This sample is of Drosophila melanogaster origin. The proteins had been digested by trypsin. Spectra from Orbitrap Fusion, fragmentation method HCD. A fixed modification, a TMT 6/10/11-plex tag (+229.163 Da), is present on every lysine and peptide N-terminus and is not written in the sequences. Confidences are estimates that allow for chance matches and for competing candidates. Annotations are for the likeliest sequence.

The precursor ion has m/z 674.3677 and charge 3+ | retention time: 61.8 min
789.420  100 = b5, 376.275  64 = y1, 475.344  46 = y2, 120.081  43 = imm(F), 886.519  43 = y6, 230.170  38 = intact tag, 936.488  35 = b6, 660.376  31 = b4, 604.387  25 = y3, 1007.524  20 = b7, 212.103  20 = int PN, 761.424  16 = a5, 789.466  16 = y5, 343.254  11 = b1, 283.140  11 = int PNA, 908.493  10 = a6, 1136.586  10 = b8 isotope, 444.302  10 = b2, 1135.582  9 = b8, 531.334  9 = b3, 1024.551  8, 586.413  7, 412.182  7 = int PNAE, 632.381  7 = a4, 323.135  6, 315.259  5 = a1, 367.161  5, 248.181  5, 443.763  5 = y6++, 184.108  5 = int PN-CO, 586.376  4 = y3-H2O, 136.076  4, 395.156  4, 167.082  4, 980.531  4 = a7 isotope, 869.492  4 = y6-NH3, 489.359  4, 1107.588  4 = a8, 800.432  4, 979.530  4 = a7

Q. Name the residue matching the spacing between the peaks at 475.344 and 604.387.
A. With a residue mass of 129.043, glutamate (E) matches the gap of 129.043.

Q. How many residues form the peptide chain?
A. Its length is 14 residues.

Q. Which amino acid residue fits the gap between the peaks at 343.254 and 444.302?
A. The residue matching the gap of 101.048 is threonine (T), residue mass 101.048.

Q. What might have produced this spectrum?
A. LTSEEFAQPNAEVK
Probability correct: 0.99